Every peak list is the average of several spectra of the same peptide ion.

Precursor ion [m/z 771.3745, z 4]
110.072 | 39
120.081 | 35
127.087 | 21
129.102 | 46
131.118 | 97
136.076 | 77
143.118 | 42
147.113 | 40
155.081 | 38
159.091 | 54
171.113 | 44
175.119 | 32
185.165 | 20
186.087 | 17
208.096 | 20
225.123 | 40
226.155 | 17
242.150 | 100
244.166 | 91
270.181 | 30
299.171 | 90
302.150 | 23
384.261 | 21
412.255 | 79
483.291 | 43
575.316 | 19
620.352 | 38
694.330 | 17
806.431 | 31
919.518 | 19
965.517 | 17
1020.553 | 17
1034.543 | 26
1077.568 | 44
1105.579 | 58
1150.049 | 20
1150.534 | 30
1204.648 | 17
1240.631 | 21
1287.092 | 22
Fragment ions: 147.113 y(1), 244.166 y(2), 412.255 y(4), 483.291 y(5), 242.150 y(5)++, 620.352 y(6), 806.431 y(7), 919.518 y(8), 1034.543 y(9), 1105.579 y(10), 1204.648 y(11), 129.102 y(1)-H2O, 226.155 y(2)-H2O, 143.118 internal VA-CO, 171.113 internal VA, 302.150 internal MVA, 110.072 immonium H, 136.076 immonium Y, 159.091 immonium W
Interpretation: EEYPQSAAIDLRC(cam)VN(deam)MVADLWHAPAPK (0.90)
Modified residues: carbamidomethylation on C13 and deamidation on N15; Theoretical neutral mass: 3081.4688 Da; Intensity explained: 57%; Order not fixed by the main ion series: E1-M16, P24-A25

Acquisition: Sampled organism(s): Escherichia coli. Fragmentation type: HCD.